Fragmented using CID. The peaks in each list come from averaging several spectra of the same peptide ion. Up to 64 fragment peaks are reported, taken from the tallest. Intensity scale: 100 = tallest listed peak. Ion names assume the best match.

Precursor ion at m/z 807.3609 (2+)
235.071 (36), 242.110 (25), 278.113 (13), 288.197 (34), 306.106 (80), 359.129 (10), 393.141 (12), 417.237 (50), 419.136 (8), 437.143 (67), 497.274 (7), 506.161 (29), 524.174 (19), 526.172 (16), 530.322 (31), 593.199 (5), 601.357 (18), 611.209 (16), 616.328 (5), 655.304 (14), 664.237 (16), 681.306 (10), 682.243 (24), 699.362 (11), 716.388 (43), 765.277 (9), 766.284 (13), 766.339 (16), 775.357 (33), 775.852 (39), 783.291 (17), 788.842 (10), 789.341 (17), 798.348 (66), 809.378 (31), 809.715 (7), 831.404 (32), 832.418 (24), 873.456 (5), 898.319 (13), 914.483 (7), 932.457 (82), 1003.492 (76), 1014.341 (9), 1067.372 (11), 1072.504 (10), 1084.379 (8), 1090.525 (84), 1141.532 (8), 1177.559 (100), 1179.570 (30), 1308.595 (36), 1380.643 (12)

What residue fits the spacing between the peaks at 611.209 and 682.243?
The gap amounts to 71.034; the matching residue is alanine (A) at residue mass 71.037.

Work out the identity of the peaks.
288.20: y2 | 417.24: y3 | 530.32: y4 | 601.36: y5 | 716.39: y6 | 831.40: y7 | 932.46: y8 | 1003.49: y9 | 1090.53: y10 | 1177.56: y11 | 1308.60: y12 | 235.07: b2 | 306.11: b3 | 437.14: b4 | 524.17: b5 | 611.21: b6 | 682.24: b7 | 783.29: b8 | 898.32: b9 | 1084.38: b11 | 699.36: y6-NH3 | 1072.50: y10-H2O | 681.31: y13-H2O++ | 242.11: b3-CH4SO | 419.14: b4-H2O | 506.16: b5-H2O | 593.20: b6-H2O | 664.24: b7-H2O | 765.28: b8-H2O | 278.11: a3 | 775.36: precursor-CH4SO++ | 798.35: precursor-H2O++ | 775.85: precursor-CH4SO++ M+1 | 832.42: y7 M+1

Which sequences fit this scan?
M[+15.9949]SAMSSATDN[+0.9840]AIELR (confidence 0.98)

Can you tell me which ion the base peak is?
The signal at m/z 1177.559 is annotated y11: the last 11 residues (SSATDNAIELR), charge 1+.

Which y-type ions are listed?
y2, y3, y4, y5, y6, y7, y8, y9, y10, y11 and y12.

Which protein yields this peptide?
ATP synthase subunit gamma, chloroplastic (P0C1M0), residues 314 to 328.